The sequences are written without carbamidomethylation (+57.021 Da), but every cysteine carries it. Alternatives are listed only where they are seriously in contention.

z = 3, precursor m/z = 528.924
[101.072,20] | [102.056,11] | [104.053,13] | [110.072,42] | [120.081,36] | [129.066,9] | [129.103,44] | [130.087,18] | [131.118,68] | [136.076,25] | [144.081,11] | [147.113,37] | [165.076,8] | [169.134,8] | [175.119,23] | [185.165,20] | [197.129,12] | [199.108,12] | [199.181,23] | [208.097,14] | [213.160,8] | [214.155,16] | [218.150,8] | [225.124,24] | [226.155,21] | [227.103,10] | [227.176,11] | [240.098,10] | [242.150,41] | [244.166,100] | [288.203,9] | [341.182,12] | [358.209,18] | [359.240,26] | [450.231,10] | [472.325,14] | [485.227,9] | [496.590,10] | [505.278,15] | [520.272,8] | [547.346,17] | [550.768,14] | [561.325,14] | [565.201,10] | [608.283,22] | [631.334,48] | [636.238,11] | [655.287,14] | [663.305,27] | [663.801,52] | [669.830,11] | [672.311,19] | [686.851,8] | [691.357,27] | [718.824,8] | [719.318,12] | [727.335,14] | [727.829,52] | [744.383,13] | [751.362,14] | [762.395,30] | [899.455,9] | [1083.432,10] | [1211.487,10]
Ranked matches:
- LQQDSNHAWFNPK - 99%
Formula: C71H101N21O21
Calculated mass: 1583.7481 Da
Cleavages seen: 10 of 12
Source protein: Gasdermin-C (GSDMC, Q9BYG8)
Protein positions: 381-393
Taxon: Homo sapiens
Observed mass: 1583.750 Da
Stretches of unproven order: L1-Q2, S5-N6
Fragment matches:
y1: 147.113
y2: 244.166
y3: 358.209
y4: 505.278
y5: 691.357
y6: 762.395
y7: 899.455
y7 2+: 450.231
y9 2+: 550.768
y10 2+: 608.283
y11 2+: 672.311
b2: 242.150
y1-H2O: 129.103
y1-NH3: 130.087
y2-H2O: 226.155
y3-NH3: 341.182
y11-H2O 2+: 663.305
y11-NH3 2+: 663.801
y12-H2O 2+: 727.335
y12-NH3 2+: 727.829
b2-NH3: 225.124
a2: 214.155
Imm-Q: 101.072
Imm-H: 110.072
Imm-F: 120.081

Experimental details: Sample organism: Homo sapiens. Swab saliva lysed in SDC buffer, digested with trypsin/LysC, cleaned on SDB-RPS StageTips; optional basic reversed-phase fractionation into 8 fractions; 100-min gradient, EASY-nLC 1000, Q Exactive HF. Sample conditions: material: saliva; clinical group: healthy; fraction: 3. The protease used was trypsin. Dissociation method: HCD.